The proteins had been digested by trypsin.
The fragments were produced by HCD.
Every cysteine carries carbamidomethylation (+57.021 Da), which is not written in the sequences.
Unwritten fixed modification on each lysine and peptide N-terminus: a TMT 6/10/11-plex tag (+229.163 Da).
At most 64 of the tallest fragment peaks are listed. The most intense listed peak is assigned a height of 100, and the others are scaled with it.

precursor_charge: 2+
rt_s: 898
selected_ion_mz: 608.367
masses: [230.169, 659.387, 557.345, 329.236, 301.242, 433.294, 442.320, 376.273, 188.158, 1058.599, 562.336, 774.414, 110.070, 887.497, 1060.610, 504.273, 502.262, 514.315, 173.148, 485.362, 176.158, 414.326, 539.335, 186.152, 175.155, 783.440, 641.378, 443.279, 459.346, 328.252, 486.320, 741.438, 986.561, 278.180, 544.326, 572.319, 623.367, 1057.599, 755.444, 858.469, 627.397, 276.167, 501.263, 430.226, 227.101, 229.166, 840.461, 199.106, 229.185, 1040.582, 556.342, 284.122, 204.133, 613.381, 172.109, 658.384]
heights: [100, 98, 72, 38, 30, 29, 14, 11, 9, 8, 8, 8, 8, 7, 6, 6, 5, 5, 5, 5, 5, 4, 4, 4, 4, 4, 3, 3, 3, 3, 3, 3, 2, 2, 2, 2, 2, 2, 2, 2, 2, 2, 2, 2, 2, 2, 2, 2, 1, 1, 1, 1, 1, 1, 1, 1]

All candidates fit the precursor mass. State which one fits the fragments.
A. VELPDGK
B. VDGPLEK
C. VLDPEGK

Option C. A count of matched b and y ions gives 6 for A, 4 for B and 11 for C.

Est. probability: 99%
Peak annotations: 230.17 [cleaved tag]; 659.39 [y4+]; 557.35 [b3+]; 329.24 [b1+]; 301.24 [a1+]; 433.29 [y2+]; 442.32 [b2+]; 376.27 [y1+]; 562.34 [y3+]; 774.41 [y5+]; 887.50 [y6+]; 414.33 [a2+]; 539.34 [b3-H2O+]; 783.44 [b5+]; 641.38 [y4-H2O+]; 544.33 [y3-H2O+]; 755.44 [a5+]; 227.10 [internal PE]; 840.46 [b6+]; 199.11 [internal PE-CO]; 284.12 [internal PEG]